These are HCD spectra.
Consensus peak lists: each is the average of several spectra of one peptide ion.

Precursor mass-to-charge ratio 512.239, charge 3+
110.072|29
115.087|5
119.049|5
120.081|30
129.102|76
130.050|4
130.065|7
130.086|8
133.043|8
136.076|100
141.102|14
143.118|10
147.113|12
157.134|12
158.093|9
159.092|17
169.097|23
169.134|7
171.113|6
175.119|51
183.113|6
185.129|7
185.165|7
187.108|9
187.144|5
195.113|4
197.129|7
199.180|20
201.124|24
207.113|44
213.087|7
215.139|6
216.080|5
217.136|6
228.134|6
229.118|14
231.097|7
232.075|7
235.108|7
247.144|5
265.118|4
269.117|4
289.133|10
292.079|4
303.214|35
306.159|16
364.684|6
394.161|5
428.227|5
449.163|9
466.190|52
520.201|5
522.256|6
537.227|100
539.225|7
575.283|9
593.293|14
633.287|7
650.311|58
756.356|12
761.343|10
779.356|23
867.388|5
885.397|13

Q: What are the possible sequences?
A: SFKTEYELAC[+57.0215]MR
Probability: 99%
Also possible: -

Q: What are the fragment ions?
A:
mz,ion
136.076,Y immonium
537.227,y_4
650.311,y_5
466.190,y_3
175.119,y_1
207.113,a_2
120.081,F immonium
779.356,y_6
306.159,y_2
593.293,b_5
885.397,b_7
756.356,b_6
157.134,int LA-CO
289.133,y_2-NH3
761.343,y_6-H2O
158.093,y_1-NH3
575.283,b_5-H2O
449.163,y_3-NH3
133.043,C(cam) immonium
232.075,int AC[+57.0215]
185.129,int LA
213.087,int TE-H2O
235.108,b_2
231.097,int TE
633.287,y_5-NH3
522.256,int KTEY
867.388,b_7-H2O
394.161,int TEY
520.201,y_4-NH3
269.117,y_4²⁺
292.079,int C[+57.0215]M

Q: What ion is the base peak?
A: You are looking at Y immonium at m/z 136.076, which corresponds to the immonium ion of tyrosine.

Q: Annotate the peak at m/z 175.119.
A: The m/z 175.119 peak is y_1, meaning the last residue (R), charge 1+.

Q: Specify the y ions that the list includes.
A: y1, y2, y3, y4, y5 and y6.